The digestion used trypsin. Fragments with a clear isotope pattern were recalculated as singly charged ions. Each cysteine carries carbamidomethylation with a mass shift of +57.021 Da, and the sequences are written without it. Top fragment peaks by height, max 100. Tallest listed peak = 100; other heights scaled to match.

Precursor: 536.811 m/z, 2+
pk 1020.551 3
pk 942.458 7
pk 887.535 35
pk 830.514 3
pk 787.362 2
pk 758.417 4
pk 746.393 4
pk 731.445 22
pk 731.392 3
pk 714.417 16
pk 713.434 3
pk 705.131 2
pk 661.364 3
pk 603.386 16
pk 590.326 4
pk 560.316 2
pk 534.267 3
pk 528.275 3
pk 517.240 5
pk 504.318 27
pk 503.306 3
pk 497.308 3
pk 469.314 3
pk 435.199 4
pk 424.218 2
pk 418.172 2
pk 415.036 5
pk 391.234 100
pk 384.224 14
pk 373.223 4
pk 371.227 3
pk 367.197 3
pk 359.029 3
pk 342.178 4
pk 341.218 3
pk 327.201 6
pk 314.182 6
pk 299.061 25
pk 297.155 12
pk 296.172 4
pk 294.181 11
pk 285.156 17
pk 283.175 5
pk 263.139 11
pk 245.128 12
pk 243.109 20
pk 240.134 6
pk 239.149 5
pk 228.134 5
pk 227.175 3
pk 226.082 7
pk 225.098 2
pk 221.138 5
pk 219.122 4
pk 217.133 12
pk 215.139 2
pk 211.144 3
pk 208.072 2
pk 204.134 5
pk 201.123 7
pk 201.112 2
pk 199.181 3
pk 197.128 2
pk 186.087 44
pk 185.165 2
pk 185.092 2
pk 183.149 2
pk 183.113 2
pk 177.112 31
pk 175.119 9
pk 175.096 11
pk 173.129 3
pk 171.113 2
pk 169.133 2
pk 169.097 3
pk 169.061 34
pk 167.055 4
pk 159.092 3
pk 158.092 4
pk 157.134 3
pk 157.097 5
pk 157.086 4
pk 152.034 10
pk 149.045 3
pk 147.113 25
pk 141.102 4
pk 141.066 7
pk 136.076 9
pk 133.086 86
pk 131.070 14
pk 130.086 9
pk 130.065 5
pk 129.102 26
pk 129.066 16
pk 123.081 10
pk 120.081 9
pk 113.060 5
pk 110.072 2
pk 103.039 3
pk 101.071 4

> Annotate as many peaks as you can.
y_1 +K at 147.113, y_2 +F at 294.181, y_3 +P at 391.234, y_4 +L at 504.318, y_5 +V at 603.386, y_6 +Q at 731.445, y_7 +V at 830.514, y_8 +G at 887.535, b_2 +GQ at 186.087, b_3 +G at 243.109, b_4 +V at 342.178, y_1-H2O at 129.102, y_1-NH3 at 130.086, y_3-H2O at 373.223, y_6-NH3 at 714.417, b_2-NH3 at 169.061, b_3-H2O at 225.098, b_3-NH3 at 226.082, a_2 at 158.092, a_4 at 314.182, int GV at 157.097, int LP-CO at 183.149, int LP at 211.144, int PF-CO at 217.133, int VQ at 228.134, int PF at 245.128, int QGV at 285.156, int VQV at 327.201, int QVL at 341.218, int GVQV at 384.224, imm(Q) at 101.071, imm(F) at 120.081

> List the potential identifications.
{"GQGVQVLPFK": "99%"}

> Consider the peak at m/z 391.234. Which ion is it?
The peak at m/z 391.234 is assigned to y_3, which represents the last 3 residues (PFK), charge 1+.

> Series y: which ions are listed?
y1, y2, y3, y4, y5, y6, y7 and y8.

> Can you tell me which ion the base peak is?
That peak, m/z 391.234, is y_3: the last 3 residues (PFK), charge 1+.